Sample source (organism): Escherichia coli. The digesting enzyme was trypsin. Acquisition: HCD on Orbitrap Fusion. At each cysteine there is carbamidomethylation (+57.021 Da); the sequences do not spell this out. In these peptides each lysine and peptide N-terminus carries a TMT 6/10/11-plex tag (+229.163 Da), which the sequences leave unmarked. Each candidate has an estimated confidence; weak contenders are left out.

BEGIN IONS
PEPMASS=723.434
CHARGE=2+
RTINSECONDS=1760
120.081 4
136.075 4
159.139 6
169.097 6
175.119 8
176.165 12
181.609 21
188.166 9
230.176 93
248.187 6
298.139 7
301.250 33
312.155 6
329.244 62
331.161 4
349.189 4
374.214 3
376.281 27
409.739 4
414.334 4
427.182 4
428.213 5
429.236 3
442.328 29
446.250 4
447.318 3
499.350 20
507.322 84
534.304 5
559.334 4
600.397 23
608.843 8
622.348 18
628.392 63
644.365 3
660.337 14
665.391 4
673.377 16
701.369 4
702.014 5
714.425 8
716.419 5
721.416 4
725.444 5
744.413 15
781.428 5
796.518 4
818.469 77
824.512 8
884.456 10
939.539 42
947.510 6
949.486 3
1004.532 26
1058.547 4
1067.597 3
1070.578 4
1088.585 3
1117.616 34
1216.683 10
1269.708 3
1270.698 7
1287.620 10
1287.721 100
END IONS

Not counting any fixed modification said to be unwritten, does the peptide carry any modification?
No, none to report.

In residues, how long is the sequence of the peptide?
It contains 9 residues.

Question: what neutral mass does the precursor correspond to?
It is 1444.853 Da, since (m/z − 1.00728) × 2 gives that value.

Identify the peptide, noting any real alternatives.
VLGEPVDMK - firm, 99%

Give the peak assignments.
[(301.250, "a1"), (312.155, "PVD internal"), (329.244, "b1"), (376.281, "y1"), (409.739, "y5++"), (414.334, "a2"), (442.328, "b2"), (499.350, "b3"), (507.322, "y2"), (600.397, "a4"), (622.348, "y3"), (628.392, "b4"), (714.425, "parent-H2O++"), (721.416, "y4"), (725.444, "b5"), (796.518, "a6"), (818.469, "y5"), (824.512, "b6"), (939.539, "b7"), (947.510, "y6"), (1004.532, "y7"), (1070.578, "b8"), (1117.616, "y8")]

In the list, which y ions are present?
y1, y2, y3, y4, y5, y6, y7 and y8.